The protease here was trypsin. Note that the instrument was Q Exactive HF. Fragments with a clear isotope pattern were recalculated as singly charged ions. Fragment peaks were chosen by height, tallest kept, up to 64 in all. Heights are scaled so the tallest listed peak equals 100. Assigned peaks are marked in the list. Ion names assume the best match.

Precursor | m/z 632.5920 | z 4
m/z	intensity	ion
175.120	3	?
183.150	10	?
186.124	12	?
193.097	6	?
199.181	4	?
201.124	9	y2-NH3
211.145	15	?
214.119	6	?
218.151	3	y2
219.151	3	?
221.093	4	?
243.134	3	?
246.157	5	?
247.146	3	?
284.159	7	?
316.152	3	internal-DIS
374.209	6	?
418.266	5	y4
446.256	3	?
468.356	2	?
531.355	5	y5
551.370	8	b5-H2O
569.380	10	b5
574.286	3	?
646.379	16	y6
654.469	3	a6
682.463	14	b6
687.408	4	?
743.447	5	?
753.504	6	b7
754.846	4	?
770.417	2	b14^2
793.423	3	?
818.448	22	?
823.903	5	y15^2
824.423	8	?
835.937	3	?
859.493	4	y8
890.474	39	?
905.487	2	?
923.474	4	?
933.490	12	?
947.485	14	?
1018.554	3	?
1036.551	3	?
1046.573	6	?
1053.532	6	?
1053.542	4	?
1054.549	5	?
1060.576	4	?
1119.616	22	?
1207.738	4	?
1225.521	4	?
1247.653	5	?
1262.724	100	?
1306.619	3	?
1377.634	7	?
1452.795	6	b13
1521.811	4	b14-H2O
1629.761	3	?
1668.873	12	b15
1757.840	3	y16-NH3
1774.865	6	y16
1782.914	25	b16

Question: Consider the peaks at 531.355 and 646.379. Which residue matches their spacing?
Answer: gap=115.024; residue=aspartate (D); residue mass=115.027

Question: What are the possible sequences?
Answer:
1. RLLVSLAQGNRDESENVDISIAK - 0.99

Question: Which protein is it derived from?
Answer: Annexin (anxa11a, B8A4V2), residues 357 to 379.